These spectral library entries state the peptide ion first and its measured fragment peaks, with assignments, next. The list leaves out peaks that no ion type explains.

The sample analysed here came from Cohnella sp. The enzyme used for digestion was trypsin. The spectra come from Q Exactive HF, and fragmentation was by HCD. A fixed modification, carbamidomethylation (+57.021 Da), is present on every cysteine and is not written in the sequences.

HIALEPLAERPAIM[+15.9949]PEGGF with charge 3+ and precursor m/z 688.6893
779.925/81 b14++
706.408/50 b13++
649.867/24 b12++
564.315/68 b5
506.225/74 y5
488.218/17 y5-H2O
435.272/25 b4
341.146/21 PEGG internal
322.187/24 b3
304.178/18 b3-H2O
284.124/32 PEG internal
280.129/16 y3
251.151/100 b2
227.103/48 EP internal
223.156/94 a2
223.108/32 y2
199.108/33 EP-CO internal
166.087/89 y1
120.081/65 immonium F
110.072/45 immonium H
How sure: 99%

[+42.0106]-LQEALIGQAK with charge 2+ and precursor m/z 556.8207
957.541/14 y9
940.505/17 y9-NH3
829.479/69 y8
700.437/32 y7
629.402/23 y6
548.305/12 p-NH3++
516.312/30 y5
484.242/14 b4
470.265/14 y9-H2O++
413.202/14 b3
403.230/43 y4
284.161/38 b2
266.151/23 b2-H2O
147.113/27 y1
130.086/32 y1-NH3
129.102/37 y1-H2O
128.107/100 a1
101.071/13 immonium Q
How sure: 90%